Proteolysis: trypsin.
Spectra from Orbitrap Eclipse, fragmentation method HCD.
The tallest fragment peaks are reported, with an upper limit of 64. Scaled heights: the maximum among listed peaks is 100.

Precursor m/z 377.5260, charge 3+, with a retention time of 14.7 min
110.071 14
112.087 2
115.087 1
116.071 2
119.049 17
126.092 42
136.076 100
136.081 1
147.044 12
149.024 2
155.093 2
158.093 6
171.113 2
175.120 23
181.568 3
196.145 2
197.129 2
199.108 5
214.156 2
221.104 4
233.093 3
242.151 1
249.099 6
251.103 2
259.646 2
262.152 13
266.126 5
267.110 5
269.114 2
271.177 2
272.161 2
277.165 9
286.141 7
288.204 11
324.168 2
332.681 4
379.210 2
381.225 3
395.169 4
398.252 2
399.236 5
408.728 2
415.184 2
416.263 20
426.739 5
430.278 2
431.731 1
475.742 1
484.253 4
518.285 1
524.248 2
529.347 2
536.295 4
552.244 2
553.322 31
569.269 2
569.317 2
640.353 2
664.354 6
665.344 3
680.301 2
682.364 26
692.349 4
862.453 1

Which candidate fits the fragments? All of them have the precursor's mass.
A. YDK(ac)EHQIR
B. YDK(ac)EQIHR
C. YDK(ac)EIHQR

The peptide is YDK(ac)EHQIR (A).

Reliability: near certain
Peak annotations: 175.120 = y1, 288.204 = y2, 416.263 = y3, 553.322 = y4, 277.165 = y4²⁺, 682.364 = y5, 426.739 = y6²⁺, 484.253 = y7²⁺, 158.093 = y1-NH3, 271.177 = y2-NH3, 398.252 = y3-H2O, 399.236 = y3-NH3, 536.295 = y4-NH3, 664.354 = y5-H2O, 665.344 = y5-NH3, 332.681 = y5-H2O²⁺, 475.742 = y7-NH3²⁺, 251.103 = a2, 214.156 = internal QI-CO, 242.151 = internal QI, 249.099 = internal EH-H2O, 266.126 = internal HQ, 267.110 = internal EH, 286.141 = internal DK(ac), 379.210 = internal HQI, 395.169 = internal EHQ, 415.184 = internal DK(ac)E, 552.244 = internal DK(ac)EH, 110.071 = immonium H, 112.087 = immonium R-NH3, 126.092 = immonium K(ac)-NH3, 136.076 = immonium Y